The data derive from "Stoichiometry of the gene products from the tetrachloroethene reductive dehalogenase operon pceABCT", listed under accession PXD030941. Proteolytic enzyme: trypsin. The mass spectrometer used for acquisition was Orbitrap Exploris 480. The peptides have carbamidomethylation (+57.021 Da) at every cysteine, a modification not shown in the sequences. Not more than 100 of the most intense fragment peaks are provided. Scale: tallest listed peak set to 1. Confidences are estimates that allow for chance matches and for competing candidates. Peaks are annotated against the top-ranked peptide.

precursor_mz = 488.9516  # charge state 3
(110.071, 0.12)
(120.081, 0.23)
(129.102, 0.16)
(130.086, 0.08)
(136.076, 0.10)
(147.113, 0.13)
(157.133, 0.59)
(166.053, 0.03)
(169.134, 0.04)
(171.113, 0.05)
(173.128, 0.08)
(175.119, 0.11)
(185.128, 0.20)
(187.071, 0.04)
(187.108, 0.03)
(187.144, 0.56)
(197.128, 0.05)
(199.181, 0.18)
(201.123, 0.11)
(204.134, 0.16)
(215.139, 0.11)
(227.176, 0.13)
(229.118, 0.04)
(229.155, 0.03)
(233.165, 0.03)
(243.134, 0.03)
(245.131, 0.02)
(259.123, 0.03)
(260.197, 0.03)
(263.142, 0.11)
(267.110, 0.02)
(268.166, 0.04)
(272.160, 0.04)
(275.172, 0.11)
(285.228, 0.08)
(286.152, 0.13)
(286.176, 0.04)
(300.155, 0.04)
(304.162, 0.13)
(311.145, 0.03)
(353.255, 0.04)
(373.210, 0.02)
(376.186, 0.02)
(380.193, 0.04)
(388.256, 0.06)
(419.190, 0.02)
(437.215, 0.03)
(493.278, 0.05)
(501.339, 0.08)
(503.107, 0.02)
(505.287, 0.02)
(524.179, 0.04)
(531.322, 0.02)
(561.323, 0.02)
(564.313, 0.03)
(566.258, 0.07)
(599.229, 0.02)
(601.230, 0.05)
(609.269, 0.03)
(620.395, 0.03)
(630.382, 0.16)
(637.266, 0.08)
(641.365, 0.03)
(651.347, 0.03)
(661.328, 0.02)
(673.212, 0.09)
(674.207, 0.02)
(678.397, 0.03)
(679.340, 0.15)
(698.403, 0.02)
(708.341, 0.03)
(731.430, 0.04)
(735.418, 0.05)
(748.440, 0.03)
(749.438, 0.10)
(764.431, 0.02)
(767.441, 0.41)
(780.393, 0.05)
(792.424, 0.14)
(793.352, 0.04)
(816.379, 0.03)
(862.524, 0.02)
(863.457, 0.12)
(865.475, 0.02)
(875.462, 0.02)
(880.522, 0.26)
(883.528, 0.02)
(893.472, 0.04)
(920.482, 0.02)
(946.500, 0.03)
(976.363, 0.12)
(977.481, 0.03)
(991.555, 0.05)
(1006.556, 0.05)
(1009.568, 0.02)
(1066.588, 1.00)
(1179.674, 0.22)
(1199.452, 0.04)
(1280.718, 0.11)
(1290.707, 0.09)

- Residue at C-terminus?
  Lysine, K.

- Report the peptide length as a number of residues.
  Residue count: 14.

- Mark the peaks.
  147.113 -> y1; 204.134 -> y2; 275.172 -> y3; 388.256 -> y4; 501.339 -> y5; 630.382 -> y6; 767.441 -> y7; 880.522 -> y8; 1009.568 -> y9; 505.287 -> y9^2+; 1066.588 -> y10; 1179.674 -> y11; 1280.718 -> y12; 185.128 -> b2; 286.176 -> b3; 698.403 -> b7; 129.102 -> y1-H2O; 130.086 -> y1-NH3; 187.108 -> y2-NH3; 991.555 -> y9-H2O; 268.166 -> b3-H2O; 946.500 -> b9-H2O; 157.133 -> a2; 171.113 -> int IG; 187.071 -> int GE; 187.144 -> int LT-CO; 197.128 -> int LT-H2O; 199.181 -> int LL-CO; 215.139 -> int LT; 227.176 -> int LL; 243.134 -> int EL; 267.110 -> int HE; 272.160 -> int TIG; 300.155 -> int IGE; 380.193 -> int ELH; 437.215 -> int GELH; 493.278 -> int LHEL; 110.071 -> imm(H)

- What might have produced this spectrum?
  #1 ALTIGELHELLAGK: very high, 99%

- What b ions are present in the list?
  b2, b3 and b7.